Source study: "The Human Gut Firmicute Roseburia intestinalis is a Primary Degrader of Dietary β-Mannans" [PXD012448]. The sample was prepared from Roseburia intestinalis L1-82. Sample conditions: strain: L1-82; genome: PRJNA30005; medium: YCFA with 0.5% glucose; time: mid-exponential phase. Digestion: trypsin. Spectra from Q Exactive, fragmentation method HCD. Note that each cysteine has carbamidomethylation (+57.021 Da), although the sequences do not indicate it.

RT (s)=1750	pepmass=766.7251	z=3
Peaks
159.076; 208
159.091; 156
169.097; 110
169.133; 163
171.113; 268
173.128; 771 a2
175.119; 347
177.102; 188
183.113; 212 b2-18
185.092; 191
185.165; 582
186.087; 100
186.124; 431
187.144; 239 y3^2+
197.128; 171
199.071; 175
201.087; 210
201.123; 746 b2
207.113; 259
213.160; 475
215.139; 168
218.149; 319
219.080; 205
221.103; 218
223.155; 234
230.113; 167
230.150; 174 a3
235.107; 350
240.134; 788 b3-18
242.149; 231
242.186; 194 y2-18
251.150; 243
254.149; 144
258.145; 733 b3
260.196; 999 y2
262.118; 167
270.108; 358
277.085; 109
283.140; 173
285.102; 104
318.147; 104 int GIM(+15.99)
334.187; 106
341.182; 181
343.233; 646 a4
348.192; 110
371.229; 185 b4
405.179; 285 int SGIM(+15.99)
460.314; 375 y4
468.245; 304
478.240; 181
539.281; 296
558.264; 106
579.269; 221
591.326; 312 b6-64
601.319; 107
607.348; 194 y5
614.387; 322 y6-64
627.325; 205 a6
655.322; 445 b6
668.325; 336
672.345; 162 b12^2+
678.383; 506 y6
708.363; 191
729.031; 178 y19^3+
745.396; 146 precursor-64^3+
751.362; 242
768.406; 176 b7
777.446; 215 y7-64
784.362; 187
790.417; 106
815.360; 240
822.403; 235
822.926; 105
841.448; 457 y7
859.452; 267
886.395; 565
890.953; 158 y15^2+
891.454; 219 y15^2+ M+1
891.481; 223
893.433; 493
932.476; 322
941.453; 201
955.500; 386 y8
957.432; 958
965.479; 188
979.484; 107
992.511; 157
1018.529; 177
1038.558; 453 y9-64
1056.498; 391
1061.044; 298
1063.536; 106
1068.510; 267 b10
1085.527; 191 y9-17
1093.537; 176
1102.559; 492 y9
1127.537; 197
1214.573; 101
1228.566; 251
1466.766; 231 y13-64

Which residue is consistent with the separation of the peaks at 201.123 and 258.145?
Gap of 57.022 observed, consistent with residue mass 57.021 for glycine (G).

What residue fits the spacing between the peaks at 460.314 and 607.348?
Difference 147.034, in line with methionine (M) with oxidation (residue mass 147.035).

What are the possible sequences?
ISGIM(+15.99)HIENGKFNYAM(+15.99)SILK
Estimated confidence: confident